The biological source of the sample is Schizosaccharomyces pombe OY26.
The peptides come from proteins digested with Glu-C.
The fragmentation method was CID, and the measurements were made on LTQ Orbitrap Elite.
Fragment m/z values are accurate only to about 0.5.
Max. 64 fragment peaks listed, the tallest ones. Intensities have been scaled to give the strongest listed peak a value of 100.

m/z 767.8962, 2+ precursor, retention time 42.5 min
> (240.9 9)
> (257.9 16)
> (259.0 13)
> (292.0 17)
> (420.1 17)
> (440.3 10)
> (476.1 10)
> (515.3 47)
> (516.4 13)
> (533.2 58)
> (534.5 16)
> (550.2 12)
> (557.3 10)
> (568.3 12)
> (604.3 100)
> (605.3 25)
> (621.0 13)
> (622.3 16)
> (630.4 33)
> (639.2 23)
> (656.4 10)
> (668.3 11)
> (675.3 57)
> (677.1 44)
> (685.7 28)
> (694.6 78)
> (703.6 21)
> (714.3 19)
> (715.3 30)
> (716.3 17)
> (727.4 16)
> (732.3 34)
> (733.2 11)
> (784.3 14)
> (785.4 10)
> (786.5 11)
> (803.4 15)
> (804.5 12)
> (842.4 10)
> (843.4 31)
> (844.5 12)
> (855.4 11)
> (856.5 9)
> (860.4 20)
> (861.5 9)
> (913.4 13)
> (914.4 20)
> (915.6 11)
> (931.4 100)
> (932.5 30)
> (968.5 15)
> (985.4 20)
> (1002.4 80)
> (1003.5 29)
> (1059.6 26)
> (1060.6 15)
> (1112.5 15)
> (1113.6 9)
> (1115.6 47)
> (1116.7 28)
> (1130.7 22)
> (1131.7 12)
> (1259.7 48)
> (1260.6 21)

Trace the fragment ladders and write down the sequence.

The uncharged mass of the precursor at m/z 767.8962 (2+) is 1533.778 Da.

Here is the y series, read from the C-terminus and starting from water plus a proton (19.018):
y 476.1: +457.1 = unidentified residues
y 732.3: +256.2 = tentatively K/Q + K/Q
y 860.4: +128.1 = K/Q
y 931.4: +71.0 = A
y 1002.4: +71.0 = A
y 1115.6: +113.2 = L/I
Last y ion to MH+: 419.2 = unidentified residues

b series, N-terminal residue first, counted from a proton (1.007):
b 292.0: +291.0 = perhaps C(+57.02) + M, or K/Q + Y (order unknown)
b 420.1: +128.1 = K/Q
b 533.2: +113.1 = L/I
b 675.3: +142.1 = tentatively A + A
b 803.4: +128.1 = K/Q
b 1059.6: +256.2 = tentatively K/Q + K/Q
b 1130.7: +71.1 = A
b 1259.7: +129.0 = E
Difference between MH+ less water and the last b ion: 257.1 = perhaps A + W, or C(+57.02) + P, or E + K/Q, or R + T (order unknown)

Combined: <291.0>(K/Q)LAA(K/Q)<256.2>AE<257.1>. These steps give only the mass of each gap. Mass does not tell L from I, so L stands for either.

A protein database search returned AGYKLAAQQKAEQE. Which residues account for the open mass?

291.0: AGY, 291.122 by calculation
256.2: QK, 256.154 by calculation
257.1: QE, 257.101 by calculation
Peptide mass: 1533.779 Da (calculated).

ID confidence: very strong
Annotated peaks: {"y4": 476.1, "y6": 732.3, "y7": 860.4, "y8": 931.4, "y9": 1002.4, "y10": 1115.6, "y11++": 622.3, "b3": 292.0, "b4": 420.1, "b5": 533.2, "b7": 675.3, "b8": 803.4, "b10": 1059.6, "b11": 1130.7, "b12": 1259.7, "b12++": 630.4, "y6-NH3": 715.3, "y7-NH3": 843.4, "y9-NH3": 985.4, "b5-H2O": 515.3, "b11-H2O": 1112.5, "y5 or b6": 604.3, "b9-H2O or y8-H2O": 913.4, "y8-NH3 or b9-NH3": 914.4, "b5-H2O isotope": 516.4, "y6-NH3 isotope": 716.3, "y6 isotope": 733.2, "y7-NH3 isotope": 844.5, "y7 isotope": 861.5, "y8 isotope": 932.5, "y9 isotope": 1003.5, "b10 isotope": 1060.6, "b11-H2O isotope": 1113.6, "y10 isotope": 1116.7, "b11 isotope": 1131.7, "b12 isotope": 1260.6}